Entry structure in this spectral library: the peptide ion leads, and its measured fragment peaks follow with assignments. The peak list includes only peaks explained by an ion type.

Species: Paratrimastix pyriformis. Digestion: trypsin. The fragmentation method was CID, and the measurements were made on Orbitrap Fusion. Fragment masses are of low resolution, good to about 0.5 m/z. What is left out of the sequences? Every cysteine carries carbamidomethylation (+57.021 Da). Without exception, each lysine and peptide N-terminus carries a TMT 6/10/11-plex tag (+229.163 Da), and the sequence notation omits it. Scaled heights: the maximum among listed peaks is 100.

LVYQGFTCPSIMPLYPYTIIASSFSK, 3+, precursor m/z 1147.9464
[376.3,45] = y1
[463.1,18] = y2
[610.2,59] = y3
[697.3,16] = y4
[722.2,32] = y11²⁺
[784.2,41] = y5
[908.8,20] = y14²⁺
[937.4,28] = b6
[938.5,21] = b6 isotope
[968.4,50] = y7
[974.2,37] = y15²⁺
[1000.9,77] = b15²⁺
[1181.2,29] = b18²⁺
[1182.6,13] = y9
[1198.7,48] = b8
[1228.7,22] = b19-H2O²⁺
[1238.1,27] = b19²⁺
[1294.2,15] = b20²⁺
[1407.7,20] = b23-H2O²⁺
[1425.8,12] = y11-NH3
[1442.9,100] = y11
[1443.9,68] = y11 isotope
[1481.4,17] = b24-H2O²⁺
[1626.8,62] = b12
[1816.1,13] = y14
[1947.1,29] = y15
[1948.3,24] = y15 isotope
How sure: 0.99

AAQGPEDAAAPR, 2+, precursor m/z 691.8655
[255.2,20] = y2-NH3
[272.2,11] = y2
[273.2,18] = a1
[301.3,43] = b1
[325.3,2] = y3-H2O
[326.3,5] = y3-NH3
[343.3,47] = y3
[372.2,51] = b2
[373.2,2] = b2 isotope
[413.7,2] = y8²⁺
[472.2,59] = a3
[500.3,27] = b3
[501.3,2] = b3 isotope
[557.2,46] = b4
[682.8,36] = prec-H2O²⁺
[826.3,28] = y8
[827.4,2] = y8 isotope
[883.3,32] = y9
[884.4,2] = y9 isotope
[1011.6,71] = y10
[1040.6,100] = b9
[1082.6,76] = y11
[1111.5,51] = b10
[1112.7,5] = b10 isotope
[1208.6,6] = b11
How sure: 0.99